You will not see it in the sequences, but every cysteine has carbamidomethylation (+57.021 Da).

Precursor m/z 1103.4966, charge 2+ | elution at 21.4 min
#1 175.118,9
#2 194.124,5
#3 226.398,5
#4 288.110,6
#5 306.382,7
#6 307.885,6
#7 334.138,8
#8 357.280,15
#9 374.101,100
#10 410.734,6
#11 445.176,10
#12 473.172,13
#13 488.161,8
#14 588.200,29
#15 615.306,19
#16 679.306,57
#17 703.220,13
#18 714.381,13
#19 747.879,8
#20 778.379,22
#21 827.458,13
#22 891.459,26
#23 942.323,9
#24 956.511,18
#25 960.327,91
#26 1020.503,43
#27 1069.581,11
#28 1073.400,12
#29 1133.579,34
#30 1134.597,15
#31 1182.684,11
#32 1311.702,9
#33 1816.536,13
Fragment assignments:
175.12  y1
374.10  b3
445.18  a4
473.17  b4
488.16  internal DDQE
588.20  b5
615.31  y5-CH4SO
679.31  y5
703.22  b6
714.38  y6-CH4SO
778.38  y6
827.46  y7-CH4SO
891.46  y7
942.32  b8-H2O
960.33  b8
1020.50  y8
1069.58  y9-CH4SO
1073.40  b9
1133.58  y9
Possible identities:
#1 [Gln->pyro-Glu]-QDM[Oxidation]VDDQELLELVEM[Oxidation]EVR | confident, 99%
Precursor error: -1.4 ppm | Backbone bonds with an ion: 11 of 17 | Protein: Elongation factor Tu (tuf, P56003) | Neutral mass: 2204.979 Da

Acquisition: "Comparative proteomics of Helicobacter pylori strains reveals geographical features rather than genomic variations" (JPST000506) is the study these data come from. Conditions of this sample: organism: Helicobacter pylori. Cleaved with trypsin.